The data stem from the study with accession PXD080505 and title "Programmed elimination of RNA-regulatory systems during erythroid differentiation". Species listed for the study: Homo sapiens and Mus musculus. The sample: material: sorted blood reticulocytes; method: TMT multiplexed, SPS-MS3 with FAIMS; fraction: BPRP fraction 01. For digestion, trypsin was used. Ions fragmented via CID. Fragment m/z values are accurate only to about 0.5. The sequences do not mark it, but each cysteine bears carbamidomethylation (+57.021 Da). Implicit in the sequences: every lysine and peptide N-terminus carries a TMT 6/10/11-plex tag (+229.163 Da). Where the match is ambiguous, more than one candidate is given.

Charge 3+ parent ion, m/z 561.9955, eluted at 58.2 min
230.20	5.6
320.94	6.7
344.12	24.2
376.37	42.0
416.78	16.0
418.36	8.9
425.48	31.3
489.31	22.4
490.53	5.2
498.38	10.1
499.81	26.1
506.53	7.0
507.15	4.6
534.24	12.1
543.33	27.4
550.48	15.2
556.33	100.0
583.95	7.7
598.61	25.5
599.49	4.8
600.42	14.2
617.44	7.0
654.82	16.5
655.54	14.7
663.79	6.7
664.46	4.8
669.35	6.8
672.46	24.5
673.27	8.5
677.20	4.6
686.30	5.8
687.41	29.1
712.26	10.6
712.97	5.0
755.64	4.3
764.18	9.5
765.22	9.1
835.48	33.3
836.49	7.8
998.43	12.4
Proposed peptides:
1. VTIEYYS(-18.01)QLK (90%)
Chemical formula: C74[13C]8H128N14[15N]2O21 | Matched intensity: 67% | Cleavages seen: 7 of 9 | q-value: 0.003 | Precursor neutral mass: 1682.965 Da | Stretches of unproven order: V1-I3
Fragment matches: 376.37 is y1; 418.36 is b5^2; 425.48 is y5^2; 489.31 is y2; 499.81 is b6^2; 507.15 is y6^2; 534.24 is b7^2; 543.33 is b3; 556.33 is precursor-H2O^3; 598.61 is b8^2; 600.42 is y3-NH3; 617.44 is y3; 654.82 is b9^2; 672.46 is b4; 673.27 is b4 iso1; 686.30 is y4; 835.48 is b5; 836.49 is b5 iso1; 998.43 is b6